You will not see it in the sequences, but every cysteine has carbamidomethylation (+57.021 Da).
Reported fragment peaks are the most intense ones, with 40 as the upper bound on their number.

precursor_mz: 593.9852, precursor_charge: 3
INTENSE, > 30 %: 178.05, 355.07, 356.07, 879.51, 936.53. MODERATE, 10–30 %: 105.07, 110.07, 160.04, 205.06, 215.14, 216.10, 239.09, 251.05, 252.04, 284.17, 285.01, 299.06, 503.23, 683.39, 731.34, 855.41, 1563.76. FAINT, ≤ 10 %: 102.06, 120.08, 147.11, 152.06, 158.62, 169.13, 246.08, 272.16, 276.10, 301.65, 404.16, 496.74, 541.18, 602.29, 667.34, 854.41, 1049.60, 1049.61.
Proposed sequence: M(ox)GAQVVELGPVNATIHK
Certainty: firm, 99%
Other candidates: -
Formula: C77H130N22O24S | Mass error: -0.6 ppm | Bonds covered: 11 of 16 | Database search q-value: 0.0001 | Protein's organism: Escherichia coli | Residues the ladder does not order: M1-G2, P10-V11, N12-I15
Matched peaks:
y_1 147.11
y_2 284.17
y_6 683.39
y_8 879.51
y_9 936.53
y_10 1049.61
b_2 205.06
b_3 276.10
b_4 404.16
b_5 503.23
b_6 602.29
b_7 731.34
b_7-CH4SO 667.34
immonium E 102.06
immonium H 110.07

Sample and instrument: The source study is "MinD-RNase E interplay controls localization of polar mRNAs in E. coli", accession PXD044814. Biological source: Escherichia coli. Sample details: strain: chi1488 (minicell-producing); material: minicells (cell poles); extract: anti-GFP pull-down of MS2-GFP-bound RNA, on-bead tryptic digest. Enzyme: trypsin. The instrument used was Q Exactive Plus. Fragment peaks have been charge-reduced to 1+ wherever their charge could be determined.